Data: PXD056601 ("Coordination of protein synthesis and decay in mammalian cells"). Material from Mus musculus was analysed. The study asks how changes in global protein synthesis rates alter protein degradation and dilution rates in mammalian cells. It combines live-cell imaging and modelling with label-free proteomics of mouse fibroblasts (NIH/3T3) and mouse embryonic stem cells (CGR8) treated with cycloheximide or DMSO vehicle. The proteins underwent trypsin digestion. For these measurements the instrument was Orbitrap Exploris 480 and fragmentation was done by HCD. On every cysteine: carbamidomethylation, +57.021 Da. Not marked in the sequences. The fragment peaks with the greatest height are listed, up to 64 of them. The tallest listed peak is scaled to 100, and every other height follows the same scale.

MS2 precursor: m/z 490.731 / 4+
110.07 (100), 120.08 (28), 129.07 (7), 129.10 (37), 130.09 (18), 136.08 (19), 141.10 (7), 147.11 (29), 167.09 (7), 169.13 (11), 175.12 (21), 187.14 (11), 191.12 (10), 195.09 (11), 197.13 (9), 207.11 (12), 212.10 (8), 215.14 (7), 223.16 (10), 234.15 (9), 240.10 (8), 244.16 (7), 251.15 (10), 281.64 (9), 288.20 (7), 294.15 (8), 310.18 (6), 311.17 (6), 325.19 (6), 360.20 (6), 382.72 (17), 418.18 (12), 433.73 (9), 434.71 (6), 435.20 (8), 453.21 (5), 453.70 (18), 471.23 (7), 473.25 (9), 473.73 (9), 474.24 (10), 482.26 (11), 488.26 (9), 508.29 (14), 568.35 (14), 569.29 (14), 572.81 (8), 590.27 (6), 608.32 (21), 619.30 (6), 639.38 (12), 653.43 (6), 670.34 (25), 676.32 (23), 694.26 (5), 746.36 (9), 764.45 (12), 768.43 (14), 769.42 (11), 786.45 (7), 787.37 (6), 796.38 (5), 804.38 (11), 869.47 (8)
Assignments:
175.12 y1 +R
360.20 y3 +AN
488.26 y4 +Q
619.30 y5 +M
676.32 y6 +G
804.38 y7 +Q
251.15 b2 +HL
453.21 b4 +N[+0.9840]S
590.27 b5 +H
418.18 b7^2 +MN
453.70 b8^2 +A
435.20 b4-H2O
223.16 a2
110.07 Imm-H
Putative IDs: {"HLN[+0.9840]SHMNALHQGMQANR": 0.95}
Modified residues: deamidation on N3
Formula: C79H126N30O25S2
Cleavages seen: 11 of 16
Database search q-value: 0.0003
Protein: Glucose-6-phosphate 1-dehydrogenase X (G6pdx, Q00612)
Position in protein: 120-136
Organism: Mus musculus